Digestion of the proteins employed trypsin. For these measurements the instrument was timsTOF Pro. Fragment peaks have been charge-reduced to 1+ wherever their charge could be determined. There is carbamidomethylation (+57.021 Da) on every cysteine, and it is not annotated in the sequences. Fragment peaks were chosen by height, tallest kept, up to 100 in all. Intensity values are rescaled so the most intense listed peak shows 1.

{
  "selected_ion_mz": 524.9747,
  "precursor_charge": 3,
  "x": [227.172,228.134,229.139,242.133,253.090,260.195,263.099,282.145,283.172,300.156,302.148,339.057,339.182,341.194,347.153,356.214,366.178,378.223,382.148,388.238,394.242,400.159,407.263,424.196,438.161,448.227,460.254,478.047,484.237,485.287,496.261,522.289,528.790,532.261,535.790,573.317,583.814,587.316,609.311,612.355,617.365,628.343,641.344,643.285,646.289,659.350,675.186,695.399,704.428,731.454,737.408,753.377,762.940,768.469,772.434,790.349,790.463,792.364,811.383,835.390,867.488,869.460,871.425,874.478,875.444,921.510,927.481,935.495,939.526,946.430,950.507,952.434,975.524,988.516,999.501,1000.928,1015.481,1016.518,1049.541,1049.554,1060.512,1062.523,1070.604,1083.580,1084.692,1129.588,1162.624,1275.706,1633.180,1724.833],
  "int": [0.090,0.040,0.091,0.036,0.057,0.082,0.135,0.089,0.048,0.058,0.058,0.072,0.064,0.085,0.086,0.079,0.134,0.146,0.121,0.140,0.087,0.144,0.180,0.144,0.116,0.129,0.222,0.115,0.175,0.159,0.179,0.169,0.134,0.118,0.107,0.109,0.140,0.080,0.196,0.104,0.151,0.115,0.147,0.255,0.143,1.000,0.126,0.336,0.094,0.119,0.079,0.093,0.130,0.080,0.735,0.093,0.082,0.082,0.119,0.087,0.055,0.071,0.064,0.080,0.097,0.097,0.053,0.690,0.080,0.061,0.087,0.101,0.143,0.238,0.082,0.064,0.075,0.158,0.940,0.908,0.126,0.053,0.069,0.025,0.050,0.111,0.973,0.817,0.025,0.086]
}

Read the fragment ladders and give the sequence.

The 3+ precursor at m/z 524.9747 corresponds to a neutral mass of 1571.902 Da.

y series read C-terminus first; origin at water plus a proton (19.018):
y2 260.195: +241.177 = a gap (could be K + L/I, in either order)
y3 407.263: +147.068 = F
y4 522.289: +115.026 = D
y5 659.350: +137.061 = H
y6 772.434: +113.084 = L/I
y7 935.495: +163.061 = Y
y8 1049.541: +114.046 = N
y9 1162.624: +113.083 = L/I
y10 1275.706: +113.082 = L/I
From the final y ion to the whole peptide (MH+): 297.20 = a gap of unknown composition

Reading, N- to C-terminus: (297.20 Da)LLNYLHDF(241.177 Da) (unresolved stretches are given as masses). Any L could be I.

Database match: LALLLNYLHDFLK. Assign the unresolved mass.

Gap 297.20 -> LAL (297.205)
Gap 241.177 -> LK (241.179)
The whole peptide comes to 1571.908 Da, against 1571.902 measured.

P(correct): 0.99
Ion assignments: {"260.195": "y(2)", "366.178": "int. LHD", "400.159": "int. HDF", "407.263": "y(3)", "522.289": "y(4)", "641.344": "y(5)-H2O", "659.350": "y(5)", "772.434": "y(6)", "935.495": "y(7)", "1049.541": "y(8)", "1162.624": "y(9)", "1275.706": "y(10)"}